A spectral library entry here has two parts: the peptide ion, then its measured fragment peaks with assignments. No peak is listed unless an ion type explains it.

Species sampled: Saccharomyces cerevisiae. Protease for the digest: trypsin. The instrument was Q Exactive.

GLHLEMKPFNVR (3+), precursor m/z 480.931
110.071 66 imm(H)
120.081 50 imm(F)
143.118 22 a2
175.118 28 y1
290.161 15 b3-H2O
308.170 29 b3
316.678 29 y5^2+
388.228 17 y3
535.298 30 y4
550.297 13 b5
632.349 100 y5
Estimated confidence: confident, 99%

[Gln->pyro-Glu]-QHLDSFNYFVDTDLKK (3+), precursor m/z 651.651
136.075 100 imm(Y)
147.112 10 y1
221.103 8 a2
249.098 26 b2
275.207 15 y2
332.108 9 DTD internal
362.182 13 b3
388.290 13 y3
477.207 23 b4
546.228 18 b5-H2O
564.240 23 b5
604.369 16 y5
693.293 18 b6-H2O
719.390 36 y6
818.458 45 y7
825.348 60 b7
960.421 8 a8
965.528 28 y8
988.415 26 b8
Estimated confidence: confident, 99%

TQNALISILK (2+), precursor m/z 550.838
84.045 21 imm(Q-NH3)
84.081 16 imm(K-NH3)
86.097 100 imm(L/I)
129.102 17 y1-H2O
130.086 8 y1-NH3
147.113 27 y1
158.092 5 NA-CO internal
186.087 7 NA internal
199.180 8 LI-CO internal
201.123 7 IS internal
213.086 5 b2-NH3
227.175 4 LI internal
230.113 53 b2
260.195 24 y2
299.171 14 NAL internal
460.310 27 y4
573.397 29 y5
686.477 22 y6
757.514 31 y7
871.561 52 y8
Estimated confidence: confident, 99%

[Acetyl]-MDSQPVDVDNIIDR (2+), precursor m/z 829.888
146.063 10 a1
169.133 12 PV-CO internal
174.058 29 b1
175.072 7 DS-CO internal
175.118 15 y1
185.055 8 DS-H2O internal
197.128 7 PV internal
199.180 7 II-CO internal
203.066 11 DS internal
216.097 7 SQ internal
227.174 4 II internal
289.084 24 b2
290.144 5 y2
312.154 11 PVD internal
313.113 13 DSQ-H2O internal
331.123 9 DSQ internal
348.121 5 a3
358.105 11 b3-H2O
376.116 10 b3
403.229 7 y3
486.163 4 b4-H2O
578.302 7 y10^2+
630.357 18 y5
745.381 12 y6
844.449 15 y7
959.476 23 y8
1058.546 7 y9
1155.597 100 y10
Estimated confidence: confident, 99%

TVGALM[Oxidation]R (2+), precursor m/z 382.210
72.081 34 imm(V)
74.060 12 a1
86.097 70 imm(L/I)
173.128 100 a2
175.118 17 y1
201.123 11 b2
258.144 4 b3
499.298 47 y5-CH4SO
563.293 25 y5
Estimated confidence: probable, 85%